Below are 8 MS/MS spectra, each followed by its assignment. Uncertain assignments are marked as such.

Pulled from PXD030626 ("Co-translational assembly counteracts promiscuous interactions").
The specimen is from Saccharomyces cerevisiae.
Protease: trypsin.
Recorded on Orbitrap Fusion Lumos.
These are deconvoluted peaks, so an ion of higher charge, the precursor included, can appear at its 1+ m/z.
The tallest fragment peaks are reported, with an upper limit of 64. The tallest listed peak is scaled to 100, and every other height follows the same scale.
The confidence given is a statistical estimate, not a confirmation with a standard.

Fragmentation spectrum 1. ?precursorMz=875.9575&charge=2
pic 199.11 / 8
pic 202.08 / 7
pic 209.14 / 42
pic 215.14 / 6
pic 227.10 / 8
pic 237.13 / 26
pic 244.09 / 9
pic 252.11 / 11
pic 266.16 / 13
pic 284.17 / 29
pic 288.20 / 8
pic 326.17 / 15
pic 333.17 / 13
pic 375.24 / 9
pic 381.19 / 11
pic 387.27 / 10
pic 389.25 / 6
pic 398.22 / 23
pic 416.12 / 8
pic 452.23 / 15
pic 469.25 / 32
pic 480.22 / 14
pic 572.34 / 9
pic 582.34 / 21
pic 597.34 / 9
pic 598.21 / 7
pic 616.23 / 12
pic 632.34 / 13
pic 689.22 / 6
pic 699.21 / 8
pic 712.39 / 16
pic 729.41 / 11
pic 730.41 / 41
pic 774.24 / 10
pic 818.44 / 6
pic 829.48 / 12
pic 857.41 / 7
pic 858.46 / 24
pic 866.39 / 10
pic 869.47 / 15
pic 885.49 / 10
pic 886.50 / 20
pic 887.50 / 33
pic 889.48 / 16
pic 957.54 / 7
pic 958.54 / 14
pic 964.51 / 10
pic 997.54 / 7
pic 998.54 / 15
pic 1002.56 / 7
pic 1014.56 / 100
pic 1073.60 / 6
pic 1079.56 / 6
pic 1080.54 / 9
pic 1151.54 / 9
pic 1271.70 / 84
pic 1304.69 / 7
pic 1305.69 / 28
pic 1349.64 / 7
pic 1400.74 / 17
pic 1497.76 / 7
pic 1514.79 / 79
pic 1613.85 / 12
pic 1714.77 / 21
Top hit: HVNEPTAIASLQDTVR
Confidence: 0.99
PTMs: none; Precursor mass error: -0.3 ppm; Organism: Saccharomyces cerevisiae; Order not shown by the fragments: P5-T6, S10-D13, T14-R16
Peak labels:
pic 199.11 / 8 "n/a"
pic 202.08 / 7 "n/a"
pic 209.14 / 42 "a2"
pic 215.14 / 6 "n/a"
pic 227.10 / 8 "n/a"
pic 237.13 / 26 "b2"
pic 244.09 / 9 "n/a"
pic 252.11 / 11 "n/a"
pic 266.16 / 13 "n/a"
pic 284.17 / 29 "n/a"
pic 288.20 / 8 "n/a"
pic 326.17 / 15 "n/a"
pic 333.17 / 13 "b3-H2O"
pic 375.24 / 9 "y3"
pic 381.19 / 11 "n/a"
pic 387.27 / 10 "n/a"
pic 389.25 / 6 "n/a"
pic 398.22 / 23 "n/a"
pic 416.12 / 8 "n/a"
pic 452.23 / 15 "a4"
pic 469.25 / 32 "n/a"
pic 480.22 / 14 "b4"
pic 572.34 / 9 "n/a"
pic 582.34 / 21 "n/a"
pic 597.34 / 9 "n/a"
pic 598.21 / 7 "n/a"
pic 616.23 / 12 "n/a"
pic 632.34 / 13 "n/a"
pic 689.22 / 6 "n/a"
pic 699.21 / 8 "n/a"
pic 712.39 / 16 "n/a"
pic 729.41 / 11 "n/a"
pic 730.41 / 41 "n/a"
pic 774.24 / 10 "n/a"
pic 818.44 / 6 "y7"
pic 829.48 / 12 "n/a"
pic 857.41 / 7 "n/a"
pic 858.46 / 24 "n/a"
pic 866.39 / 10 "n/a"
pic 869.47 / 15 "n/a"
pic 885.49 / 10 "n/a"
pic 886.50 / 20 "n/a"
pic 887.50 / 33 "n/a"
pic 889.48 / 16 "y8"
pic 957.54 / 7 "n/a"
pic 958.54 / 14 "n/a"
pic 964.51 / 10 "n/a"
pic 997.54 / 7 "n/a"
pic 998.54 / 15 "n/a"
pic 1002.56 / 7 "y9"
pic 1014.56 / 100 "n/a"
pic 1073.60 / 6 "y10"
pic 1079.56 / 6 "n/a"
pic 1080.54 / 9 "n/a"
pic 1151.54 / 9 "n/a"
pic 1271.70 / 84 "y12"
pic 1304.69 / 7 "n/a"
pic 1305.69 / 28 "n/a"
pic 1349.64 / 7 "n/a"
pic 1400.74 / 17 "y13"
pic 1497.76 / 7 "y14-NH3"
pic 1514.79 / 79 "y14"
pic 1613.85 / 12 "y15"
pic 1714.77 / 21 "n/a"

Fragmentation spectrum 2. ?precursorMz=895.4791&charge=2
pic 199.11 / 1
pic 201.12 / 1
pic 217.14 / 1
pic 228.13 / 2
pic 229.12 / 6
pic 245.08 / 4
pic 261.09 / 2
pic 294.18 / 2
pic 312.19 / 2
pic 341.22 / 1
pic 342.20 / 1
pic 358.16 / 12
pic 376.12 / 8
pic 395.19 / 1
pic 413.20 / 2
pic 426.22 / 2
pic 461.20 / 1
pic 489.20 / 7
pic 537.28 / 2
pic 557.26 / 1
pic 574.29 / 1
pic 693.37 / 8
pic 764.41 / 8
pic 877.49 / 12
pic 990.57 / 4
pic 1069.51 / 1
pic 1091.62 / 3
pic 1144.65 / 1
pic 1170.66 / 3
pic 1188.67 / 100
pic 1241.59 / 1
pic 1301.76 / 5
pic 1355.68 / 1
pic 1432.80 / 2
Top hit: LDEMLPTILAGVTNFR
Confidence: 0.99
PTMs: none; Precursor mass error: -0.4 ppm; Organism: Saccharomyces cerevisiae; Order not shown by the fragments: L1-D2, G11-V12, T13-R16
Peak labels:
pic 199.11 / 1 "internal PT"
pic 201.12 / 1 "a2"
pic 217.14 / 1 "n/a"
pic 228.13 / 2 "internal AGV"
pic 229.12 / 6 "b2"
pic 245.08 / 4 "internal DE"
pic 261.09 / 2 "internal EM"
pic 294.18 / 2 "internal LPT-H2O"
pic 312.19 / 2 "internal LPT"
pic 341.22 / 1 "internal LAGV"
pic 342.20 / 1 "n/a"
pic 358.16 / 12 "b3"
pic 376.12 / 8 "internal DEM"
pic 395.19 / 1 "n/a"
pic 413.20 / 2 "n/a"
pic 426.22 / 2 "n/a"
pic 461.20 / 1 "a4"
pic 489.20 / 7 "b4"
pic 537.28 / 2 "y4"
pic 557.26 / 1 "n/a"
pic 574.29 / 1 "n/a"
pic 693.37 / 8 "y6"
pic 764.41 / 8 "y7"
pic 877.49 / 12 "y8"
pic 990.57 / 4 "y9"
pic 1069.51 / 1 "n/a"
pic 1091.62 / 3 "y10"
pic 1144.65 / 1 "n/a"
pic 1170.66 / 3 "y11-H2O"
pic 1188.67 / 100 "y11"
pic 1241.59 / 1 "n/a"
pic 1301.76 / 5 "y12"
pic 1355.68 / 1 "n/a"
pic 1432.80 / 2 "y13"

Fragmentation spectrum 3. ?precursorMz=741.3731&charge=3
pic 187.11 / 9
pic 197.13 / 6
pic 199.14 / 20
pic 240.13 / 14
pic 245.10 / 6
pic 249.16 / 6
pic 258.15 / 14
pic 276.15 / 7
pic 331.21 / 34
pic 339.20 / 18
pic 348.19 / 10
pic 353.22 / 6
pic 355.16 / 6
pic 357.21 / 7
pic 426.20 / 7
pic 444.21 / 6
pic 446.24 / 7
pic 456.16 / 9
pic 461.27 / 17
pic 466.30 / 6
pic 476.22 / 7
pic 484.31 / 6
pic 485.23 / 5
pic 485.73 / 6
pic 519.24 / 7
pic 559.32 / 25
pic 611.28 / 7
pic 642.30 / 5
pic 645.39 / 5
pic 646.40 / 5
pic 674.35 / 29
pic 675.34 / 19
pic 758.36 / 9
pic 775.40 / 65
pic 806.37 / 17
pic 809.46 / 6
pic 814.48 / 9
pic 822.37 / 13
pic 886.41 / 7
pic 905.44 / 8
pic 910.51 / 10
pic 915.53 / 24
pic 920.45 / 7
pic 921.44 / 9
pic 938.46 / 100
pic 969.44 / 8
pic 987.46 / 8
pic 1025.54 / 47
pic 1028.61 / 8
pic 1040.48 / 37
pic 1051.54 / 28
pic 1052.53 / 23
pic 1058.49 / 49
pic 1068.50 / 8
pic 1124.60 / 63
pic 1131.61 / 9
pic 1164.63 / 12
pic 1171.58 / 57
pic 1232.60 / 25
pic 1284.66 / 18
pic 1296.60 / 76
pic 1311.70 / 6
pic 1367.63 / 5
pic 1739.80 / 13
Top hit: TGTDVHFQTALLYTDIDGVR
Confidence: 0.99
PTMs: none; Precursor mass error: -1.8 ppm; Organism: Saccharomyces cerevisiae; Order not shown by the fragments: T1-H6, F7-Q8, G18-R20
Peak labels:
pic 187.11 / 9 "n/a"
pic 197.13 / 6 "n/a"
pic 199.14 / 20 "n/a"
pic 240.13 / 14 "n/a"
pic 245.10 / 6 "n/a"
pic 249.16 / 6 "n/a"
pic 258.15 / 14 "n/a"
pic 276.15 / 7 "n/a"
pic 331.21 / 34 "y3"
pic 339.20 / 18 "n/a"
pic 348.19 / 10 "n/a"
pic 353.22 / 6 "n/a"
pic 355.16 / 6 "n/a"
pic 357.21 / 7 "n/a"
pic 426.20 / 7 "n/a"
pic 444.21 / 6 "n/a"
pic 446.24 / 7 "y4"
pic 456.16 / 9 "n/a"
pic 461.27 / 17 "internal ALLY"
pic 466.30 / 6 "n/a"
pic 476.22 / 7 "n/a"
pic 484.31 / 6 "n/a"
pic 485.23 / 5 "b9-H2O++"
pic 485.73 / 6 "b9-H2O++ M+1"
pic 519.24 / 7 "n/a"
pic 559.32 / 25 "y5"
pic 611.28 / 7 "b6"
pic 642.30 / 5 "n/a"
pic 645.39 / 5 "n/a"
pic 646.40 / 5 "n/a"
pic 674.35 / 29 "y6"
pic 675.34 / 19 "n/a"
pic 758.36 / 9 "n/a"
pic 775.40 / 65 "y7"
pic 806.37 / 17 "n/a"
pic 809.46 / 6 "n/a"
pic 814.48 / 9 "n/a"
pic 822.37 / 13 "n/a"
pic 886.41 / 7 "b8"
pic 905.44 / 8 "n/a"
pic 910.51 / 10 "n/a"
pic 915.53 / 24 "n/a"
pic 920.45 / 7 "y8-H2O"
pic 921.44 / 9 "n/a"
pic 938.46 / 100 "y8"
pic 969.44 / 8 "b9-H2O"
pic 987.46 / 8 "b9"
pic 1025.54 / 47 "n/a"
pic 1028.61 / 8 "n/a"
pic 1040.48 / 37 "b10-H2O"
pic 1051.54 / 28 "y9"
pic 1052.53 / 23 "y19-NH3++"
pic 1058.49 / 49 "b10"
pic 1068.50 / 8 "n/a"
pic 1124.60 / 63 "n/a"
pic 1131.61 / 9 "n/a"
pic 1164.63 / 12 "y10"
pic 1171.58 / 57 "b11"
pic 1232.60 / 25 "n/a"
pic 1284.66 / 18 "b12"
pic 1296.60 / 76 "n/a"
pic 1311.70 / 6 "n/a"
pic 1367.63 / 5 "n/a"
pic 1739.80 / 13 "n/a"

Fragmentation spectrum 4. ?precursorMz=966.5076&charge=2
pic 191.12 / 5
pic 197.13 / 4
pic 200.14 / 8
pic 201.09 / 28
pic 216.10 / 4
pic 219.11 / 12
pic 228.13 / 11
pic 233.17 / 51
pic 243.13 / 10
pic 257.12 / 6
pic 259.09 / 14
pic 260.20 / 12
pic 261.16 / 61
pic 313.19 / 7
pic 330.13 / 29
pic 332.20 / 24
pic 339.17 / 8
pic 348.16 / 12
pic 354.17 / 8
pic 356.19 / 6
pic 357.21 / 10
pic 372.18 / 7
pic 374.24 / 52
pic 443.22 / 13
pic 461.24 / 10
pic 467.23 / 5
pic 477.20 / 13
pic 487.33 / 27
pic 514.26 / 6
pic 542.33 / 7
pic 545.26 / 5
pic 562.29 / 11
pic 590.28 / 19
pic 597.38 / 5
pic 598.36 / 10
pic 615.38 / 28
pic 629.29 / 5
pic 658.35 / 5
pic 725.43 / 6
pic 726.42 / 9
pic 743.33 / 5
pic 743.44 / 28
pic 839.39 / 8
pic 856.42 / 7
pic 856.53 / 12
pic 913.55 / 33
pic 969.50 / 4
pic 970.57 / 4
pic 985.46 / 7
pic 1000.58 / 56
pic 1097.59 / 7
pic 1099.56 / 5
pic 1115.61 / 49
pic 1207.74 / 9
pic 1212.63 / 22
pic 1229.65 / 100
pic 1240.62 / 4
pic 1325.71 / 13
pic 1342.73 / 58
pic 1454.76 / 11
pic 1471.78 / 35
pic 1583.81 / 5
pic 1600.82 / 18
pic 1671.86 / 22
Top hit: LFAEELNDSGLQQINLK
Confidence: 0.99
PTMs: none; Precursor mass error: +0.3 ppm; Organism: Saccharomyces cerevisiae; Order not shown by the fragments: L1-F2, L16-K17
Peak labels:
pic 191.12 / 5 "internal FA-CO"
pic 197.13 / 4 "n/a"
pic 200.14 / 8 "internal LN-CO"
pic 201.09 / 28 "internal AE"
pic 216.10 / 4 "n/a"
pic 219.11 / 12 "internal FA"
pic 228.13 / 11 "internal LN"
pic 233.17 / 51 "a2"
pic 243.13 / 10 "internal EL"
pic 257.12 / 6 "internal QQ"
pic 259.09 / 14 "internal EE"
pic 260.20 / 12 "y2"
pic 261.16 / 61 "b2"
pic 313.19 / 7 "n/a"
pic 330.13 / 29 "internal AEE"
pic 332.20 / 24 "b3"
pic 339.17 / 8 "n/a"
pic 348.16 / 12 "internal FAE"
pic 354.17 / 8 "internal EEL-H2O"
pic 356.19 / 6 "internal QIN"
pic 357.21 / 10 "y3-NH3"
pic 372.18 / 7 "internal EEL"
pic 374.24 / 52 "y3"
pic 443.22 / 13 "internal AEEL"
pic 461.24 / 10 "b4"
pic 467.23 / 5 "n/a"
pic 477.20 / 13 "internal FAEE"
pic 487.33 / 27 "y4"
pic 514.26 / 6 "n/a"
pic 542.33 / 7 "n/a"
pic 545.26 / 5 "n/a"
pic 562.29 / 11 "a5"
pic 590.28 / 19 "b5"
pic 597.38 / 5 "n/a"
pic 598.36 / 10 "y5-NH3"
pic 615.38 / 28 "y5"
pic 629.29 / 5 "n/a"
pic 658.35 / 5 "n/a"
pic 725.43 / 6 "n/a"
pic 726.42 / 9 "y6-NH3"
pic 743.33 / 5 "n/a"
pic 743.44 / 28 "y6"
pic 839.39 / 8 "n/a"
pic 856.42 / 7 "n/a"
pic 856.53 / 12 "y7"
pic 913.55 / 33 "y8"
pic 969.50 / 4 "n/a"
pic 970.57 / 4 "n/a"
pic 985.46 / 7 "n/a"
pic 1000.58 / 56 "y9"
pic 1097.59 / 7 "y10-H2O"
pic 1099.56 / 5 "n/a"
pic 1115.61 / 49 "y10"
pic 1207.74 / 9 "n/a"
pic 1212.63 / 22 "y11-NH3"
pic 1229.65 / 100 "y11"
pic 1240.62 / 4 "n/a"
pic 1325.71 / 13 "y12-NH3"
pic 1342.73 / 58 "y12"
pic 1454.76 / 11 "y13-NH3"
pic 1471.78 / 35 "y13"
pic 1583.81 / 5 "y14-NH3"
pic 1600.82 / 18 "y14"
pic 1671.86 / 22 "y15"

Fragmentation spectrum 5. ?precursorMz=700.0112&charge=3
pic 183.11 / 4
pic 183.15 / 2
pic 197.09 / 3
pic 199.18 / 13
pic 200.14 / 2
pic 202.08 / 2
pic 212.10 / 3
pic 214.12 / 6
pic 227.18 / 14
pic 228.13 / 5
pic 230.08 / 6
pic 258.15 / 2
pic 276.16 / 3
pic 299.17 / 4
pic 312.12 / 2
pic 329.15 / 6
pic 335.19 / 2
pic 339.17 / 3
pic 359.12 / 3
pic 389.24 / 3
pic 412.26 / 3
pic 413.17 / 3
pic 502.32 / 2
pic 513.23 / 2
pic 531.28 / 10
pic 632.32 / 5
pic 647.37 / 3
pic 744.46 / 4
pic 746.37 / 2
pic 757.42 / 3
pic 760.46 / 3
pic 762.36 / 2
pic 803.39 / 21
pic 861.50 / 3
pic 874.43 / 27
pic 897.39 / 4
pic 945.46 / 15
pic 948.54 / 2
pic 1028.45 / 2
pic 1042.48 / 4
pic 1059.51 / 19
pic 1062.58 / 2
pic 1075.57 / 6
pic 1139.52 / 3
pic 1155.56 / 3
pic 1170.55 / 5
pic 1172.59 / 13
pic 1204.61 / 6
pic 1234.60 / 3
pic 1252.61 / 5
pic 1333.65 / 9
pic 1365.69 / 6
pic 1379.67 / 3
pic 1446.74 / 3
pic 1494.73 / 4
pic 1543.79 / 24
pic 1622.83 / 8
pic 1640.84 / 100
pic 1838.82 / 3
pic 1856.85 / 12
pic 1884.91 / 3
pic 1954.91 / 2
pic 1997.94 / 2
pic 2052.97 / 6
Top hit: VNDEPPIEESEDNKLLEK
Confidence: 0.99
PTMs: none; Precursor mass error: +0.2 ppm; Organism: Saccharomyces cerevisiae; Order not shown by the fragments: V1-N2, S10-D12, N13-K14, E17-K18
Peak labels:
pic 183.11 / 4 "n/a"
pic 183.15 / 2 "n/a"
pic 197.09 / 3 "b2-NH3"
pic 199.18 / 13 "internal LL-CO"
pic 200.14 / 2 "n/a"
pic 202.08 / 2 "internal ND-CO"
pic 212.10 / 3 "n/a"
pic 214.12 / 6 "b2"
pic 227.18 / 14 "internal LL"
pic 228.13 / 5 "n/a"
pic 230.08 / 6 "internal ND"
pic 258.15 / 2 "y2-H2O"
pic 276.16 / 3 "y2"
pic 299.17 / 4 "n/a"
pic 312.12 / 2 "b3-NH3"
pic 329.15 / 6 "b3"
pic 335.19 / 2 "n/a"
pic 339.17 / 3 "n/a"
pic 359.12 / 3 "internal NDE"
pic 389.24 / 3 "y3"
pic 412.26 / 3 "n/a"
pic 413.17 / 3 "n/a"
pic 502.32 / 2 "y4"
pic 513.23 / 2 "n/a"
pic 531.28 / 10 "n/a"
pic 632.32 / 5 "n/a"
pic 647.37 / 3 "n/a"
pic 744.46 / 4 "y6"
pic 746.37 / 2 "n/a"
pic 757.42 / 3 "n/a"
pic 760.46 / 3 "n/a"
pic 762.36 / 2 "n/a"
pic 803.39 / 21 "n/a"
pic 861.50 / 3 "n/a"
pic 874.43 / 27 "n/a"
pic 897.39 / 4 "n/a"
pic 945.46 / 15 "n/a"
pic 948.54 / 2 "n/a"
pic 1028.45 / 2 "n/a"
pic 1042.48 / 4 "n/a"
pic 1059.51 / 19 "n/a"
pic 1062.58 / 2 "n/a"
pic 1075.57 / 6 "y9"
pic 1139.52 / 3 "n/a"
pic 1155.56 / 3 "n/a"
pic 1170.55 / 5 "n/a"
pic 1172.59 / 13 "n/a"
pic 1204.61 / 6 "y10"
pic 1234.60 / 3 "n/a"
pic 1252.61 / 5 "n/a"
pic 1333.65 / 9 "y11"
pic 1365.69 / 6 "n/a"
pic 1379.67 / 3 "n/a"
pic 1446.74 / 3 "y12"
pic 1494.73 / 4 "n/a"
pic 1543.79 / 24 "y13"
pic 1622.83 / 8 "y14-H2O"
pic 1640.84 / 100 "y14"
pic 1838.82 / 3 "n/a"
pic 1856.85 / 12 "n/a"
pic 1884.91 / 3 "y16"
pic 1954.91 / 2 "n/a"
pic 1997.94 / 2 "n/a"
pic 2052.97 / 6 "n/a"

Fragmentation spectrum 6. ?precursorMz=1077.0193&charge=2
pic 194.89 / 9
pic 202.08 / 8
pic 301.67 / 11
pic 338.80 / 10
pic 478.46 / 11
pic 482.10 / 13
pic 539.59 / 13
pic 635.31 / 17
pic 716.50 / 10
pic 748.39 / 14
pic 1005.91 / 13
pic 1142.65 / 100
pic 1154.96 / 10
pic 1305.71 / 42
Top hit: DSDSNESLYPLALLMDELK
Confidence: 0.60
Next best: another sequence or form (0.40)
Peak labels:
pic 194.89 / 9 "n/a"
pic 202.08 / 8 "internal SN"
pic 301.67 / 11 "n/a"
pic 338.80 / 10 "n/a"
pic 478.46 / 11 "n/a"
pic 482.10 / 13 "n/a"
pic 539.59 / 13 "n/a"
pic 635.31 / 17 "y5"
pic 716.50 / 10 "n/a"
pic 748.39 / 14 "y6"
pic 1005.91 / 13 "n/a"
pic 1142.65 / 100 "y10"
pic 1154.96 / 10 "n/a"
pic 1305.71 / 42 "y11"

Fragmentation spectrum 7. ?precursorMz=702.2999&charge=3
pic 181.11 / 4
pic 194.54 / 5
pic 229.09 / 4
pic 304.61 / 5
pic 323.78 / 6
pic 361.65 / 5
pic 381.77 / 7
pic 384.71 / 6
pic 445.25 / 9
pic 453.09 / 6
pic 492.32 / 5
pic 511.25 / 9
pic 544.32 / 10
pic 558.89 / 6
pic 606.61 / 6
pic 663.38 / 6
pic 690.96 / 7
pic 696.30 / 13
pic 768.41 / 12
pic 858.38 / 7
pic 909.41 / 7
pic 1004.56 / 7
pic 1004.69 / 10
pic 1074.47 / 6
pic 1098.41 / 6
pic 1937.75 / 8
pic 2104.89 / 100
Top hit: [Acetyl]-MDTSNHNQDHDSHVAAQR
Confidence: 0.60
Next best: another sequence or form (0.40)
Peak labels:
pic 181.11 / 4 "n/a"
pic 194.54 / 5 "n/a"
pic 229.09 / 4 "n/a"
pic 304.61 / 5 "n/a"
pic 323.78 / 6 "n/a"
pic 361.65 / 5 "n/a"
pic 381.77 / 7 "n/a"
pic 384.71 / 6 "y7++"
pic 445.25 / 9 "y4"
pic 453.09 / 6 "n/a"
pic 492.32 / 5 "n/a"
pic 511.25 / 9 "n/a"
pic 544.32 / 10 "y5"
pic 558.89 / 6 "n/a"
pic 606.61 / 6 "n/a"
pic 663.38 / 6 "n/a"
pic 690.96 / 7 "n/a"
pic 696.30 / 13 "precursor-H2O+++"
pic 768.41 / 12 "y7"
pic 858.38 / 7 "y15++"
pic 909.41 / 7 "n/a"
pic 1004.56 / 7 "n/a"
pic 1004.69 / 10 "n/a"
pic 1074.47 / 6 "n/a"
pic 1098.41 / 6 "n/a"
pic 1937.75 / 8 "n/a"
pic 2104.89 / 100 "precursor"

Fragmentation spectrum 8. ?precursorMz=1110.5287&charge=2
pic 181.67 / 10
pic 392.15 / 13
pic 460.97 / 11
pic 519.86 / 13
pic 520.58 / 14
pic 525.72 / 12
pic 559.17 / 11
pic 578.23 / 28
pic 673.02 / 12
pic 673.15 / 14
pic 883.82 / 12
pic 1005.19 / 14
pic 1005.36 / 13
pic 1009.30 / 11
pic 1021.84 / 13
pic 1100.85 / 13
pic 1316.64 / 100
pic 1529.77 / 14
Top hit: [Acetyl]-SFDWLNVPGLDLSSGDQAEK
Confidence: 0.60
Next best: another sequence or form (0.40)
Peak labels:
pic 181.67 / 10 "n/a"
pic 392.15 / 13 "b3"
pic 460.97 / 11 "n/a"
pic 519.86 / 13 "n/a"
pic 520.58 / 14 "n/a"
pic 525.72 / 12 "n/a"
pic 559.17 / 11 "n/a"
pic 578.23 / 28 "b4"
pic 673.02 / 12 "n/a"
pic 673.15 / 14 "n/a"
pic 883.82 / 12 "n/a"
pic 1005.19 / 14 "n/a"
pic 1005.36 / 13 "n/a"
pic 1009.30 / 11 "n/a"
pic 1021.84 / 13 "n/a"
pic 1100.85 / 13 "n/a"
pic 1316.64 / 100 "y13"
pic 1529.77 / 14 "y15"